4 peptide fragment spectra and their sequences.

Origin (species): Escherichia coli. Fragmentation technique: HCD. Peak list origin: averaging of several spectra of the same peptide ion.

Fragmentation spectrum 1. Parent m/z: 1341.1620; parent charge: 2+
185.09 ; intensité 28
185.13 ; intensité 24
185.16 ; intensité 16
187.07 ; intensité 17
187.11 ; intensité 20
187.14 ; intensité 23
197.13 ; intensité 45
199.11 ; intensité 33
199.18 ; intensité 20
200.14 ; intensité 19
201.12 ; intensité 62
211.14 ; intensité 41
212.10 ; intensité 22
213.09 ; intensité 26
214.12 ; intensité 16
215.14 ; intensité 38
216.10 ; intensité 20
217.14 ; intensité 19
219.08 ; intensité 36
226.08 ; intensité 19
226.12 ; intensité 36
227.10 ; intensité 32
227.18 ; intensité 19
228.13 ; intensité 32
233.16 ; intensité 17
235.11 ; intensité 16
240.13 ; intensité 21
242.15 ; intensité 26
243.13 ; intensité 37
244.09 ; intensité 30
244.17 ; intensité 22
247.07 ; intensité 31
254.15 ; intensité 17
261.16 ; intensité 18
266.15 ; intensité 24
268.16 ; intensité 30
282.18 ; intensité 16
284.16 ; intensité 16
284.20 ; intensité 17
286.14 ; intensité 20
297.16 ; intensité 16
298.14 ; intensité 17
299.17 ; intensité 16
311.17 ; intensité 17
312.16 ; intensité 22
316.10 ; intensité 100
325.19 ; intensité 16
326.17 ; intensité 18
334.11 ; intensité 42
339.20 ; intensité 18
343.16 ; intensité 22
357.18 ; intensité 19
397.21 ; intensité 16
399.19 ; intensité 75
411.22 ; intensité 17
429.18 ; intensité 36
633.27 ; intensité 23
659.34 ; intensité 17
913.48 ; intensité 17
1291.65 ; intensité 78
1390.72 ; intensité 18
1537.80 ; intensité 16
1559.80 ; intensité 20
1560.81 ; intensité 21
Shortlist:
1) DMSLWPSVDIFVPTYNEDLNVVK 90%
Monoisotopic mass: 2680.3095 Da
Matched intensity: 26%
Residues whose order the peaks leave open: D1-M2, L4-W5, P6-I10, F11-K23
Annotated peaks:
185.09 ; intensité 28 ?
185.13 ; intensité 24 ?
185.16 ; intensité 16 ?
187.07 ; intensité 17 ?
187.11 ; intensité 20 ?
187.14 ; intensité 23 ?
197.13 ; intensité 45 ?
199.11 ; intensité 33 ?
199.18 ; intensité 20 ?
200.14 ; intensité 19 ?
201.12 ; intensité 62 ?
211.14 ; intensité 41 ?
212.10 ; intensité 22 ?
213.09 ; intensité 26 ?
214.12 ; intensité 16 ?
215.14 ; intensité 38 ?
216.10 ; intensité 20 ?
217.14 ; intensité 19 ?
219.08 ; intensité 36 a2
226.08 ; intensité 19 ?
226.12 ; intensité 36 ?
227.10 ; intensité 32 ?
227.18 ; intensité 19 ?
228.13 ; intensité 32 ?
233.16 ; intensité 17 ?
235.11 ; intensité 16 ?
240.13 ; intensité 21 ?
242.15 ; intensité 26 ?
243.13 ; intensité 37 ?
244.09 ; intensité 30 ?
244.17 ; intensité 22 ?
247.07 ; intensité 31 b2
254.15 ; intensité 17 ?
261.16 ; intensité 18 ?
266.15 ; intensité 24 internal-PSV-H2O
268.16 ; intensité 30 ?
282.18 ; intensité 16 ?
284.16 ; intensité 16 internal-PSV
284.20 ; intensité 17 ?
286.14 ; intensité 20 ?
297.16 ; intensité 16 ?
298.14 ; intensité 17 ?
299.17 ; intensité 16 ?
311.17 ; intensité 17 ?
312.16 ; intensité 22 ?
316.10 ; intensité 100 b3-H2O
325.19 ; intensité 16 ?
326.17 ; intensité 18 ?
334.11 ; intensité 42 b3
339.20 ; intensité 18 ?
343.16 ; intensité 22 internal-DLN
357.18 ; intensité 19 ?
397.21 ; intensité 16 ?
399.19 ; intensité 75 internal-PSVD
411.22 ; intensité 17 ?
429.18 ; intensité 36 b4-H2O
633.27 ; intensité 23 b5
659.34 ; intensité 17 internal-PSVDIF
913.48 ; intensité 17 ?
1291.65 ; intensité 78 ?
1390.72 ; intensité 18 ?
1537.80 ; intensité 16 y13
1559.80 ; intensité 20 ?
1560.81 ; intensité 21 ?

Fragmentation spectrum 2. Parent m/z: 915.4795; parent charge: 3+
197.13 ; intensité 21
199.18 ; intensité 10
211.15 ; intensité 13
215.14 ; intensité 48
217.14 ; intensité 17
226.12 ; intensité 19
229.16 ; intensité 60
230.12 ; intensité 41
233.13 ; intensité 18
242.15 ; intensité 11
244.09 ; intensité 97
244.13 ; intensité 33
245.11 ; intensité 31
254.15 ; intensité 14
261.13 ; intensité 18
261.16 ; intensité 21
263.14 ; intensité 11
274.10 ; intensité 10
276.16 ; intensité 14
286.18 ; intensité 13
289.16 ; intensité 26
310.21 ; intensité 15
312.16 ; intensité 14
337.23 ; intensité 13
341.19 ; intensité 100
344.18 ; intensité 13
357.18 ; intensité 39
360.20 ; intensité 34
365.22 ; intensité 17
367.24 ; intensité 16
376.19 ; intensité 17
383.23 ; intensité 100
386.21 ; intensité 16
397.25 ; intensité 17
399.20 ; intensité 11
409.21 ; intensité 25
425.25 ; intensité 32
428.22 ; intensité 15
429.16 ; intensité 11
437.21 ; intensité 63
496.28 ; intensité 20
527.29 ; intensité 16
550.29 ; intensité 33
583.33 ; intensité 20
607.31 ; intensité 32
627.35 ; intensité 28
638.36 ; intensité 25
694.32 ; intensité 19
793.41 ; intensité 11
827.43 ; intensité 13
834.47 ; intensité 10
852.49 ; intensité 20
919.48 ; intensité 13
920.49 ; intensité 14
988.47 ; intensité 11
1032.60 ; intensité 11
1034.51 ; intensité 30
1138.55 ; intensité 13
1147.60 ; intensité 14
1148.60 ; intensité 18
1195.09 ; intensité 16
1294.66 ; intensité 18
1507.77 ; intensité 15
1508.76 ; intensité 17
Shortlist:
1) E(pyro)SILADTVEALIGGVFLDSDIQTVEK 90%
Monoisotopic mass: 2743.4168 Da
Matched intensity: 15%
Residues whose order the peaks leave open: E1-I3, D6-I12, G13-F16, S19-V24, E25-K26
Annotated peaks:
197.13 ; intensité 21 ?
199.18 ; intensité 10 ?
211.15 ; intensité 13 ?
215.14 ; intensité 48 ?
217.14 ; intensité 17 ?
226.12 ; intensité 19 ?
229.16 ; intensité 60 ?
230.12 ; intensité 41 ?
233.13 ; intensité 18 ?
242.15 ; intensité 11 ?
244.09 ; intensité 97 ?
244.13 ; intensité 33 ?
245.11 ; intensité 31 ?
254.15 ; intensité 14 ?
261.13 ; intensité 18 ?
261.16 ; intensité 21 ?
263.14 ; intensité 11 ?
274.10 ; intensité 10 ?
276.16 ; intensité 14 y2
286.18 ; intensité 13 ?
289.16 ; intensité 26 ?
310.21 ; intensité 15 ?
312.16 ; intensité 14 b3
337.23 ; intensité 13 ?
341.19 ; intensité 100 ?
344.18 ; intensité 13 ?
357.18 ; intensité 39 ?
360.20 ; intensité 34 ?
365.22 ; intensité 17 ?
367.24 ; intensité 16 ?
376.19 ; intensité 17 ?
383.23 ; intensité 100 ?
386.21 ; intensité 16 ?
397.25 ; intensité 17 a4
399.20 ; intensité 11 ?
409.21 ; intensité 25 ?
425.25 ; intensité 32 b4
428.22 ; intensité 15 ?
429.16 ; intensité 11 ?
437.21 ; intensité 63 ?
496.28 ; intensité 20 b5
527.29 ; intensité 16 ?
550.29 ; intensité 33 ?
583.33 ; intensité 20 ?
607.31 ; intensité 32 ?
627.35 ; intensité 28 ?
638.36 ; intensité 25 ?
694.32 ; intensité 19 ?
793.41 ; intensité 11 b8-H2O
827.43 ; intensité 13 ?
834.47 ; intensité 10 ?
852.49 ; intensité 20 ?
919.48 ; intensité 13 y8
920.49 ; intensité 14 y8 isotope
988.47 ; intensité 11 ?
1032.60 ; intensité 11 ?
1034.51 ; intensité 30 y9
1138.55 ; intensité 13 ?
1147.60 ; intensité 14 y10
1148.60 ; intensité 18 y10 isotope
1195.09 ; intensité 16 ?
1294.66 ; intensité 18 ?
1507.77 ; intensité 15 y14
1508.76 ; intensité 17 y14 isotope

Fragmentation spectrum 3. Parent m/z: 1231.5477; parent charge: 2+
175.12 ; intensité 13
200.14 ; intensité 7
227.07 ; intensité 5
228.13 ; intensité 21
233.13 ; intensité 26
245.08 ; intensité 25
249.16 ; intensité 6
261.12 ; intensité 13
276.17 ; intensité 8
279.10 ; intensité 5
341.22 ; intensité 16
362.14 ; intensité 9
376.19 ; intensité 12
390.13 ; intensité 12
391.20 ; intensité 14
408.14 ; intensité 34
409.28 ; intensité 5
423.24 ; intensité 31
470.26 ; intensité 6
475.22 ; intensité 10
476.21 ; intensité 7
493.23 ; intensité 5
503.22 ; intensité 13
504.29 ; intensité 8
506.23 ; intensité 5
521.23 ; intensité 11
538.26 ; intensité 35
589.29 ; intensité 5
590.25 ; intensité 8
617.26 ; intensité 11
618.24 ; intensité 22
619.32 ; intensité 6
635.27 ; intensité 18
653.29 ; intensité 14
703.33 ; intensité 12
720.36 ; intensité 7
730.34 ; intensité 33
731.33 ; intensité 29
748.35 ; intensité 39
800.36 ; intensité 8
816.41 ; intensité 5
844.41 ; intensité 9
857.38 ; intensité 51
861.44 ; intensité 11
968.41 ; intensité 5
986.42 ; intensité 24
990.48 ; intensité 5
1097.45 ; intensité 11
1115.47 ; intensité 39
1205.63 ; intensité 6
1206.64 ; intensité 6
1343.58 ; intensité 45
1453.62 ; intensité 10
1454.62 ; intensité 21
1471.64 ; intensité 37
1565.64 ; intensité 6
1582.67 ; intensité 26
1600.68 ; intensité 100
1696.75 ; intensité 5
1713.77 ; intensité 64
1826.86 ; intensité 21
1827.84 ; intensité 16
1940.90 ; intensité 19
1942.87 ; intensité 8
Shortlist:
1) EDYLN(deam)LIEQLDEEGFDDFTR 99%
Monoisotopic mass: 2461.0809 Da
Matched intensity: 67%
Residues whose order the peaks leave open: E1-D2, L10-D11
Annotated peaks:
175.12 ; intensité 13 y1
200.14 ; intensité 7 ?
227.07 ; intensité 5 b2-H2O
228.13 ; intensité 21 ?
233.13 ; intensité 26 ?
245.08 ; intensité 25 b2
249.16 ; intensité 6 ?
261.12 ; intensité 13 ?
276.17 ; intensité 8 y2
279.10 ; intensité 5 internal-DY
341.22 ; intensité 16 ?
362.14 ; intensité 9 ?
376.19 ; intensité 12 ?
390.13 ; intensité 12 b3-H2O
391.20 ; intensité 14 ?
408.14 ; intensité 34 b3
409.28 ; intensité 5 ?
423.24 ; intensité 31 y3
470.26 ; intensité 6 ?
475.22 ; intensité 10 ?
476.21 ; intensité 7 ?
493.23 ; intensité 5 a4
503.22 ; intensité 13 b4-H2O
504.29 ; intensité 8 ?
506.23 ; intensité 5 ?
521.23 ; intensité 11 b4
538.26 ; intensité 35 y4
589.29 ; intensité 5 ?
590.25 ; intensité 8 ?
617.26 ; intensité 11 ?
618.24 ; intensité 22 b5-H2O
619.32 ; intensité 6 ?
635.27 ; intensité 18 ?
653.29 ; intensité 14 y5
703.33 ; intensité 12 ?
720.36 ; intensité 7 ?
730.34 ; intensité 33 ?
731.33 ; intensité 29 b6-H2O
748.35 ; intensité 39 ?
800.36 ; intensité 8 y6
816.41 ; intensité 5 ?
844.41 ; intensité 9 b7-H2O
857.38 ; intensité 51 y7
861.44 ; intensité 11 ?
968.41 ; intensité 5 y8-H2O
986.42 ; intensité 24 y8
990.48 ; intensité 5 ?
1097.45 ; intensité 11 y9-H2O
1115.47 ; intensité 39 y9
1205.63 ; intensité 6 ?
1206.64 ; intensité 6 ?
1343.58 ; intensité 45 y11
1453.62 ; intensité 10 y12-H2O
1454.62 ; intensité 21 y12-NH3
1471.64 ; intensité 37 y12
1565.64 ; intensité 6 ?
1582.67 ; intensité 26 y13-H2O
1600.68 ; intensité 100 y13
1696.75 ; intensité 5 y14-NH3
1713.77 ; intensité 64 y14
1826.86 ; intensité 21 y15
1827.84 ; intensité 16 y15 isotope
1940.90 ; intensité 19 ?
1942.87 ; intensité 8 ?

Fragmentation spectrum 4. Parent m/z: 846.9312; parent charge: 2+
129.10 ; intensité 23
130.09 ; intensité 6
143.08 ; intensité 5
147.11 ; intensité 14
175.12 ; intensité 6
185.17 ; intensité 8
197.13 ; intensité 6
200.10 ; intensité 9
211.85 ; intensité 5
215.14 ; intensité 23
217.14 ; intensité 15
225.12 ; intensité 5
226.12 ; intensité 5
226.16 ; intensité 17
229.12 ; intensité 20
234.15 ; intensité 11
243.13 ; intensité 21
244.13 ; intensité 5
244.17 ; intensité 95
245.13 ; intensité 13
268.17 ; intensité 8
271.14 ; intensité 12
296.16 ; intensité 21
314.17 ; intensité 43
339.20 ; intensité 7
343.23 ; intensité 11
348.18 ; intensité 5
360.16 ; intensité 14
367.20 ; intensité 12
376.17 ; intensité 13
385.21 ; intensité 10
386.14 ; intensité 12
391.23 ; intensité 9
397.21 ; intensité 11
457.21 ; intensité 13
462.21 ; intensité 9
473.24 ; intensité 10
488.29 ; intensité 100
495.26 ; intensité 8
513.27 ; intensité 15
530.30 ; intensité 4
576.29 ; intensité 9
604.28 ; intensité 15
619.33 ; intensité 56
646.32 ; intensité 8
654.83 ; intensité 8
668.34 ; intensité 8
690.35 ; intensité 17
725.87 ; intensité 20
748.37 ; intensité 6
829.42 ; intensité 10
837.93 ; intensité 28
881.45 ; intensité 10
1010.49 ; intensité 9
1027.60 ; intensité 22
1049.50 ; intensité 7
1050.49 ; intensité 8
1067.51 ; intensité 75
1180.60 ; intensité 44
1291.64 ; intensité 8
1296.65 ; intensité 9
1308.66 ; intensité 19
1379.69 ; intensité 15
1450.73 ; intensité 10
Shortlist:
1) ELAAQIGENVRDYSK 99%
Monoisotopic mass: 1691.8479 Da
Matched intensity: 52%
Residues whose order the peaks leave open: E1-L2, N9-V10, R11-D12
Annotated peaks:
129.10 ; intensité 23 y1-H2O
130.09 ; intensité 6 y1-NH3
143.08 ; intensité 5 internal-AA
147.11 ; intensité 14 y1
175.12 ; intensité 6 ?
185.17 ; intensité 8 ?
197.13 ; intensité 6 ?
200.10 ; intensité 9 internal-AQ
211.85 ; intensité 5 ?
215.14 ; intensité 23 a2
217.14 ; intensité 15 ?
225.12 ; intensité 5 b2-H2O
226.12 ; intensité 5 ?
226.16 ; intensité 17 ?
229.12 ; intensité 20 ?
234.15 ; intensité 11 y2
243.13 ; intensité 21 b2
244.13 ; intensité 5 b2 isotope
244.17 ; intensité 95 ?
245.13 ; intensité 13 ?
268.17 ; intensité 8 ?
271.14 ; intensité 12 internal-AAQ
296.16 ; intensité 21 b3-H2O
314.17 ; intensité 43 b3
339.20 ; intensité 7 ?
343.23 ; intensité 11 ?
348.18 ; intensité 5 ?
360.16 ; intensité 14 ?
367.20 ; intensité 12 b4-H2O
376.17 ; intensité 13 ?
385.21 ; intensité 10 b4
386.14 ; intensité 12 ?
391.23 ; intensité 9 ?
397.21 ; intensité 11 y3
457.21 ; intensité 13 ?
462.21 ; intensité 9 ?
473.24 ; intensité 10 ?
488.29 ; intensité 100 ?
495.26 ; intensité 8 b5-H2O
513.27 ; intensité 15 b5
530.30 ; intensité 4 ?
576.29 ; intensité 9 ?
604.28 ; intensité 15 ?
619.33 ; intensité 56 ?
646.32 ; intensité 8 y11-NH3^2
654.83 ; intensité 8 y11^2
668.34 ; intensité 8 y5
690.35 ; intensité 17 y12^2
725.87 ; intensité 20 y13^2
748.37 ; intensité 6 ?
829.42 ; intensité 10 ?
837.93 ; intensité 28 parent-H2O^2
881.45 ; intensité 10 y7
1010.49 ; intensité 9 y8
1027.60 ; intensité 22 ?
1049.50 ; intensité 7 y9-H2O
1050.49 ; intensité 8 y9-NH3
1067.51 ; intensité 75 y9
1180.60 ; intensité 44 y10
1291.64 ; intensité 8 y11-NH3
1296.65 ; intensité 9 b12
1308.66 ; intensité 19 y11
1379.69 ; intensité 15 y12
1450.73 ; intensité 10 y13